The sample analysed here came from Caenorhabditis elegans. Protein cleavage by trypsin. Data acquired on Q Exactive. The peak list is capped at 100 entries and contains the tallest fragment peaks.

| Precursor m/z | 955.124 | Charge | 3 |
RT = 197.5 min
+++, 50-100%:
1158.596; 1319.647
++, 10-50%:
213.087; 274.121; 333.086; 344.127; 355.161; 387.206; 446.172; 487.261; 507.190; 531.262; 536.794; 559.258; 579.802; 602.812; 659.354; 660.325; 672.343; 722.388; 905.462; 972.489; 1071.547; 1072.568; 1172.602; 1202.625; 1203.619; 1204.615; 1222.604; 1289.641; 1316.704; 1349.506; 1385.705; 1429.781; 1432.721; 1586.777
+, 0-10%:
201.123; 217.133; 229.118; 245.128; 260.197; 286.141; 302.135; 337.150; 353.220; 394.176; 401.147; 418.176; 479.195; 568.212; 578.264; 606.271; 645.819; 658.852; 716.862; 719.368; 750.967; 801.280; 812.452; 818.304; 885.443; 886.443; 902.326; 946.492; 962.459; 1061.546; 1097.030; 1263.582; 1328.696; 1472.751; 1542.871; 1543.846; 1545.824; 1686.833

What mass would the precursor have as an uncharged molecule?
Evaluating 3 × (m/z − 1.00728) gives 2862.350 Da.

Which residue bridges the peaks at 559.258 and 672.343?
Here the gap is 113.085, a match for leucine or isoleucine (L/I) with its residue mass of 113.084.

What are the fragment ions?
260.197 -> y2; 333.086 -> b3; 344.127 -> internal PDM; 387.206 -> internal C[Carbamidomethyl]LI; 418.176 -> a4; 446.172 -> b4; 507.190 -> internal PDMY; 531.262 -> a5; 559.258 -> b5; 672.343 -> b6; 722.388 -> y5; 885.443 -> y6; 886.443 -> y6 M+1; 972.489 -> y7; 1071.547 -> y8; 1172.602 -> y9; 1328.696 -> y11; 1385.705 -> y12; 1472.751 -> y13; 1586.777 -> y14

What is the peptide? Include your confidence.
GDC[Carbamidomethyl]LIIPDMYVNSGGVTVSYFEWLK
Reliability: 0.99

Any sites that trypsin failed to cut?
No, none.

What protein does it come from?
Glutamate dehydrogenase (gdh-1, Q23621), residues 401 to 425.

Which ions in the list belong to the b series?
b3, b4, b5 and b6.

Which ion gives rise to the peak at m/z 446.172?
The ion b4 accounts for m/z 446.172: the first 4 residues (GDCL), charge 1+.